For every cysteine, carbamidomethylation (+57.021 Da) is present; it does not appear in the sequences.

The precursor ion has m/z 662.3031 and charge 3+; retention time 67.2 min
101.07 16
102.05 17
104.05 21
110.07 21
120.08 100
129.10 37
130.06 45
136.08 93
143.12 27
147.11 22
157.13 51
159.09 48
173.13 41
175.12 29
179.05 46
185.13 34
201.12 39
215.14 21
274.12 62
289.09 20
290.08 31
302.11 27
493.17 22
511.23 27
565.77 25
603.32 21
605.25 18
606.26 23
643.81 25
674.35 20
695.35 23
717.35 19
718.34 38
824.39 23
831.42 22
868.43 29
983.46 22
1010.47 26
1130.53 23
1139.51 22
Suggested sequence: DWSYFGVFDGHAGANVSR, very strong
PTMs: none | Formula: C90H121N25O27 | Explained intensity: 44% | Protein match: Protein phosphatase 1B-like (LOC116297018, A0A6P8HZY8) | Precursor neutral mass: 1983.887 Da | Stretches of unproven order: D1-W2, S3-Y4, G6-V7, G10-H11, G13-S17
Annotation: y1 175.12 | y6 603.32 | y7 674.35 | y9 868.43 | y10 983.46 | y11 1130.53 | y11^2 565.77 | y13^2 643.81 | y14^2 717.35 | b2 302.11 | a2 274.12 | immonium H 110.07 | immonium F 120.08 | immonium Y 136.08 | immonium W 159.09

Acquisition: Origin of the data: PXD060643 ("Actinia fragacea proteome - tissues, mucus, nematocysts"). Sample origin: Actinia fragacea. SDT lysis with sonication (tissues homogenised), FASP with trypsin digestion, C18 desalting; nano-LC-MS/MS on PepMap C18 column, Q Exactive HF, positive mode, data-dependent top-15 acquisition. Experimental condition: material: nematocysts; extract: SDT buffer protein extract, trypsin digest. The protease here was trypsin. The instrument used was Q Exactive HF.